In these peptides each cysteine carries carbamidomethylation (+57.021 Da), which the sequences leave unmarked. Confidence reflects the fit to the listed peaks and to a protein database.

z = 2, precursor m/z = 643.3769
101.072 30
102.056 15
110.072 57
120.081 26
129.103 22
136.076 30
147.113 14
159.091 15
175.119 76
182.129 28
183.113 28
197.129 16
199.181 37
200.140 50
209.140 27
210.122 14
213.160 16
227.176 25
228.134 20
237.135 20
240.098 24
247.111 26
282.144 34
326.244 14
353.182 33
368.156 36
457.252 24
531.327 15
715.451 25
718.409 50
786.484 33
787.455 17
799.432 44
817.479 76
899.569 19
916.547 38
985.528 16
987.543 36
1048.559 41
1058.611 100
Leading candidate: QVAAVVSIETLR
Confidence: 0.90
PTMs: none; Formula: C56H100N16O18; Precursor mass error: -0.7 ppm; Explained intensity: 34%; Bond coverage: 5 of 11; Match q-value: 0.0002; Protein's organism: Streptomyces rimosus
Matched peaks:
a1 101.072
imm. E 102.056
y1 175.119
a2 200.140
b2-H2O 210.122
b2 228.134
b3-NH3 282.144
b4-NH3 353.182
y6 718.409
y7 817.479
y8 916.547

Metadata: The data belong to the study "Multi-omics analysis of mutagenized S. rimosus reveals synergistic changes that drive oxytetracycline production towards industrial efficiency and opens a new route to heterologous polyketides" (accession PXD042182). This one is from Streptomyces rimosus subsp. rimosus. Experimental condition: material: cells. The proteins had been digested by trypsin. Instrument of acquisition: Q Exactive HF. Fragments with a clear isotope pattern were recalculated as singly charged ions.